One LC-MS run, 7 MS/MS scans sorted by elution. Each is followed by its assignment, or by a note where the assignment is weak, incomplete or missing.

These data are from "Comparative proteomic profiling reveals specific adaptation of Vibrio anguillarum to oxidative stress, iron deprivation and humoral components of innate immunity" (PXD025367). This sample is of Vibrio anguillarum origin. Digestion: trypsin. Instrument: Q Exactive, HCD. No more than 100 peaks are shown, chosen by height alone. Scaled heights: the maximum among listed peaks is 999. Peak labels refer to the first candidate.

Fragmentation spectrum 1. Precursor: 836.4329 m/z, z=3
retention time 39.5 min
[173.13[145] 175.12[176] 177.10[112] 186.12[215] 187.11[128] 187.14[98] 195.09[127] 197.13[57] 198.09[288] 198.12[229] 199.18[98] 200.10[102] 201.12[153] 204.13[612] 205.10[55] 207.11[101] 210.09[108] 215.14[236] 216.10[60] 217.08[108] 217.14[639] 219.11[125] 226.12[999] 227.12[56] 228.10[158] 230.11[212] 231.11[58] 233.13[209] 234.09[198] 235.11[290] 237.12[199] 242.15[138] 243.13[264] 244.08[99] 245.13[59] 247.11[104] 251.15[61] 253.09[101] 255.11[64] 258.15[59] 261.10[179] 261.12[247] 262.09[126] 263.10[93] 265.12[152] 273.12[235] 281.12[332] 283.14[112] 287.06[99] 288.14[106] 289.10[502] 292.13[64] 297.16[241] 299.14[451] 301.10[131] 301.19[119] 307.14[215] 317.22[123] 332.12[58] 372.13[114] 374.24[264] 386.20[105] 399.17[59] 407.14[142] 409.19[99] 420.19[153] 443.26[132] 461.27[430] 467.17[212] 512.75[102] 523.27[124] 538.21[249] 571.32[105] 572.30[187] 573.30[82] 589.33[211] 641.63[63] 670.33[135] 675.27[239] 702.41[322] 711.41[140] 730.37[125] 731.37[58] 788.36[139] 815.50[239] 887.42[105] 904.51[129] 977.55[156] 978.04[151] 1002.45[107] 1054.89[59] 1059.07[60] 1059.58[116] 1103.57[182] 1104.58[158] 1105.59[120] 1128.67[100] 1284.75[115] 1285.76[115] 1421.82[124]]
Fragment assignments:
y2: 204.13
y3: 317.22
y4: 374.24
y5: 461.27
y6: 589.33
y7: 702.41
y8: 815.50
y11: 1128.67
y13: 1284.75
y14: 1421.82
y14^2: 711.41
y19^2: 977.55
y20^2: 1059.07
b3: 289.10
y2-18: 186.12
y2-17: 187.11
y5-18: 443.26
y6-18: 571.32
y6-17: 572.30
b4-18: 372.13
b15-17^2: 788.36
a3: 261.10
int. SGQ-18: 255.11
int. SGI: 258.15
int. SGQ: 273.12
int. FSG: 292.13
int. SGQI: 386.20
int. HGVD: 409.19
int. FSGQ: 420.19
y6-17 13C: 573.30
y19^2 13C: 978.04
y20^2 13C: 1059.58
y13 13C: 1285.76
Possible identities:
#1 AGC(cam)TYFSGQIHGVDVVLLQSGIGK isolated at M+1 (confidence 99%)

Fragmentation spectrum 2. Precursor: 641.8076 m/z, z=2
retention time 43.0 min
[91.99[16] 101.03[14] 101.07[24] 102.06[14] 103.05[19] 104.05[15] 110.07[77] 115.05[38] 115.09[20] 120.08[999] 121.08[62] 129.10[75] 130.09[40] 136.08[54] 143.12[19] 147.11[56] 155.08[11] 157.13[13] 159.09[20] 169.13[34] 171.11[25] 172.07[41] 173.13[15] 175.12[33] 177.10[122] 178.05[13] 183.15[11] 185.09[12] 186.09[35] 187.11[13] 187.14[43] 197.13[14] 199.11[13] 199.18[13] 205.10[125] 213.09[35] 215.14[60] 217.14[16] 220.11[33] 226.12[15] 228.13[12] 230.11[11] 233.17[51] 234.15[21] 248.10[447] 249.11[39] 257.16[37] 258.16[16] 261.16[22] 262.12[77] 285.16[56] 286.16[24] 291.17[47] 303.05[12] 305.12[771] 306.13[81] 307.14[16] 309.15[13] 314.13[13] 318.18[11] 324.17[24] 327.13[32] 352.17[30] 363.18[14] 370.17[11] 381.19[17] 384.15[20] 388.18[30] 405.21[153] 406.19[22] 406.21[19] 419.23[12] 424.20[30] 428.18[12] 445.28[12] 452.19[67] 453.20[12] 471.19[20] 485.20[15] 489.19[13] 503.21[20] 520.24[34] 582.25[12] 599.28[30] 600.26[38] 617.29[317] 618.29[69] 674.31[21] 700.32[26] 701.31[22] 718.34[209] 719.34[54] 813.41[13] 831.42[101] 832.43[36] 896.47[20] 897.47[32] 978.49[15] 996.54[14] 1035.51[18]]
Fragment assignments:
y1: 147.11
y2: 234.15
y3: 291.17
y4: 405.21
y5: 520.24
y6: 617.29
y6^2: 309.15
y7: 718.34
y8: 831.42
y9: 978.49
y10: 1035.51
b1: 101.03
b2: 248.10
b3: 305.12
b4: 452.19
y1-18: 129.10
y1-17: 130.09
y4-17: 388.18
y5-17: 503.21
y6-18: 599.28
y6-17: 600.26
y7-18: 700.32
y7-17: 701.31
y8-18: 813.41
a2: 220.11
a4: 424.20
int. TP-28: 171.11
int. NG: 172.07
int. FG-28: 177.10
int. PD-28: 185.09
int. IT-28: 187.14
int. IT-18: 197.13
int. TP: 199.11
int. FG: 205.10
int. PD: 213.09
int. IT: 215.14
int. FI-28: 233.17
int. FI: 261.16
int. TPD: 314.13
int. GFI: 318.18
int. PDN: 327.13
int. FGF: 352.17
int. PDNG: 384.15
int. GFIT: 419.23
int. TPDN: 428.18
int. PDNGS: 471.19
imm. F: 120.08
imm. F 13C: 121.08
b2 13C: 249.11
b3 13C: 306.13
y4 13C: 406.21
b4 13C: 453.20
y6 13C: 618.29
y7 13C: 719.34
y8 13C: 832.43
Possible identities:
#1 (carb)-GFGFITPDNGSK (confidence 90%)

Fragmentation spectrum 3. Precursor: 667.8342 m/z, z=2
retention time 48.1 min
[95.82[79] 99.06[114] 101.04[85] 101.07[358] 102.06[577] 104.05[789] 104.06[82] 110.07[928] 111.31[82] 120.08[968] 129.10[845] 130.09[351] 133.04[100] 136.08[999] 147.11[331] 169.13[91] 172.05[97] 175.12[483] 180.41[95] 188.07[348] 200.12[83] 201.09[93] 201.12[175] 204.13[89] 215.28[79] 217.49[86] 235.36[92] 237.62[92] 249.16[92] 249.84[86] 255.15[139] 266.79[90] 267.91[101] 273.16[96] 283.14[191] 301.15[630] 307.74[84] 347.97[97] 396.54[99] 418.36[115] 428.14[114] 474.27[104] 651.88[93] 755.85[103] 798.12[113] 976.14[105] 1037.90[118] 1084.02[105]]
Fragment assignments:
y1: 175.12
y4: 474.27
b1: 101.04
b2: 188.07
b3: 301.15
b3-18: 283.14
a3: 273.16
imm. E: 102.06
imm. M: 104.05
imm. C(cam): 133.04
Possible identities:
#1 (carb)-GSLAC(cam)MVVAVER (confidence 30%)
#2 none of these (confidence 70%)

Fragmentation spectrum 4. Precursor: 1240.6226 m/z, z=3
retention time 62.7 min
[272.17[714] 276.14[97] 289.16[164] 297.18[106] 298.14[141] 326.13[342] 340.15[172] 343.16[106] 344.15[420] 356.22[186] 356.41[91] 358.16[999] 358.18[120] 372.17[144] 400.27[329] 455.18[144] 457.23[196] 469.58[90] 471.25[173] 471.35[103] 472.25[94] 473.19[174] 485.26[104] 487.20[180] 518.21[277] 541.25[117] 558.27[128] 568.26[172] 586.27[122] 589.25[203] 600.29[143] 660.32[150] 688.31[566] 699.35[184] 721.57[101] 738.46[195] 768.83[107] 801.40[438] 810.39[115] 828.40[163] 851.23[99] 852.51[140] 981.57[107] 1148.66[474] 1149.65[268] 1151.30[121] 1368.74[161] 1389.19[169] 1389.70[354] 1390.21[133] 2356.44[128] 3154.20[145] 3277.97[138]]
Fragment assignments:
y2: 272.17
y3: 400.27
y6: 738.46
y7: 852.51
y10: 1148.66
y12: 1368.74
y24^2: 1389.19
b3: 344.15
b4: 473.19
b5: 586.27
b6: 699.35
b7: 828.40
b3-18: 326.13
b4-18: 455.18
b5-18: 568.26
b7-18: 810.39
a5: 558.27
int. DEL-18: 340.15
int. ELL: 356.22
int. DEL: 358.16
int. VDEL: 457.23
int. DELL: 471.25
int. ELLE: 485.26
int. PPYC(cam): 518.21
int. PPYC(cam)A: 589.25
int. PPYC(cam)AV: 688.31
y24^2 13C: 1389.70
y24^2 13C2: 1390.21
Possible identities:
#1 EVDELLELPPYC(cam)AVLFGMC(cam)LGYPAQNPQLKPR isolated at M+2 (confidence 90%)

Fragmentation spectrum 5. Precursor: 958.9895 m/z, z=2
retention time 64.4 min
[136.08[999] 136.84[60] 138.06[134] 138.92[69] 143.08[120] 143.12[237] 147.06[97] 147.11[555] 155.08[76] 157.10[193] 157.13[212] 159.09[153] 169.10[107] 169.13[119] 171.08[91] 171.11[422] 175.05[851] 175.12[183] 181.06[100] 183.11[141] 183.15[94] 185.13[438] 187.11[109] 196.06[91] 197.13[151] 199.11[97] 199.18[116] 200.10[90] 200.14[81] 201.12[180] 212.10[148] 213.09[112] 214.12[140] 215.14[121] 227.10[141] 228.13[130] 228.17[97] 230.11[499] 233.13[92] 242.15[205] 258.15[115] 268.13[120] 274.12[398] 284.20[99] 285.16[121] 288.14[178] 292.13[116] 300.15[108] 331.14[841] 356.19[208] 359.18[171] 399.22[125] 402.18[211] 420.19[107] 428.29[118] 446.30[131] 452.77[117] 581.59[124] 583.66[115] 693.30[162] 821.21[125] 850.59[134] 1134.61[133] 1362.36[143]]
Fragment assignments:
y1: 147.11
y4: 446.30
b1: 175.05
b2: 274.12
b3: 331.14
b4: 402.18
b6: 693.30
y2-18: 228.17
y4-18: 428.29
a1: 147.06
int. VGA: 228.13
int. GNL: 285.16
int. VGAQ: 356.19
int. GAQY: 420.19
imm. Y: 136.08
Possible identities:
#1 (carb)-MVGAQYMLYGNLSSIVK (confidence 40%)
#2 none of these (confidence 60%)

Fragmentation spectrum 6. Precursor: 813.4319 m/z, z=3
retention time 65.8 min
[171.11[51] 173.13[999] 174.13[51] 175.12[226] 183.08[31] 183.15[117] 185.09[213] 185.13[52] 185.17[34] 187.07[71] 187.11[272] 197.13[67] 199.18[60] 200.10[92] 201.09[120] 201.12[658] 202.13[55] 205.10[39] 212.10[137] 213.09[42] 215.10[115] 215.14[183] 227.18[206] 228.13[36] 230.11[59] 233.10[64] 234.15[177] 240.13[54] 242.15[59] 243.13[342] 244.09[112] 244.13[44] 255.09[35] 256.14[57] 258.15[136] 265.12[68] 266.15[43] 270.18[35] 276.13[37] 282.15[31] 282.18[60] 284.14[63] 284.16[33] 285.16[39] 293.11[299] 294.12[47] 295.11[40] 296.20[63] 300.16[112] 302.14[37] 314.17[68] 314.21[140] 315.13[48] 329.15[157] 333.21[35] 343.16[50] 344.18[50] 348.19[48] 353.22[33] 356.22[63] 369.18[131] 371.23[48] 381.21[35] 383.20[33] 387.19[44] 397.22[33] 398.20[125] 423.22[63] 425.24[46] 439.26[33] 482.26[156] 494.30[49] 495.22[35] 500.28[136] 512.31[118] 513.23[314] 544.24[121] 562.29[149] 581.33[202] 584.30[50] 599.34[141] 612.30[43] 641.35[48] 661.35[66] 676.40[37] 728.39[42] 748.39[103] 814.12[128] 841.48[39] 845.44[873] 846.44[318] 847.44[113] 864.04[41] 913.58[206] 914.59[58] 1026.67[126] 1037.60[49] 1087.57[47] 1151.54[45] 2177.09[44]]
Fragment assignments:
y2: 234.15
y3: 333.21
y5: 562.29
y6: 661.35
y7: 748.39
y8: 845.44
y8^2: 423.22
y10: 1087.57
b2: 201.12
b3: 314.21
b6: 599.34
b3-18: 296.20
b4-18: 425.24
b5-18: 482.26
b6-18: 581.33
a2: 173.13
int. PSV-18: 266.15
int. GVL: 270.18
int. LEG-18: 282.15
int. PSV: 284.16
int. LEG: 300.16
int. DVS: 302.14
int. VND: 329.15
int. LET: 344.18
int. ILE: 356.22
int. PSVN: 398.20
int. PSVND: 513.23
int. PSVNDV: 612.30
a2 13C: 174.13
b2 13C: 202.13
y8 13C: 846.44
y8 13C2: 847.44
Possible identities:
#1 SILEGVLLETMYELPSVNDVSK isolated at M+2 (confidence 99%)

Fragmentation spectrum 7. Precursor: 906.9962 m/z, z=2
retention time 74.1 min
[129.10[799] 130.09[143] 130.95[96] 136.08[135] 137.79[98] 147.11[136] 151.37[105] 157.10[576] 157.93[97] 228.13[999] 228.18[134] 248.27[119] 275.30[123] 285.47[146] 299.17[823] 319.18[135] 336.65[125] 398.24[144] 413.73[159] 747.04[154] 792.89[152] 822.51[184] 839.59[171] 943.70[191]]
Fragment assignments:
y1: 147.11
b1: 157.10
b2: 228.13
b3: 299.17
b4: 398.24
y1-17: 130.09
a1: 129.10
Possible identities:
#1 (carb)-IAAVLGDASALEEGVLNK (confidence 40%)
#2 none of these (confidence 60%)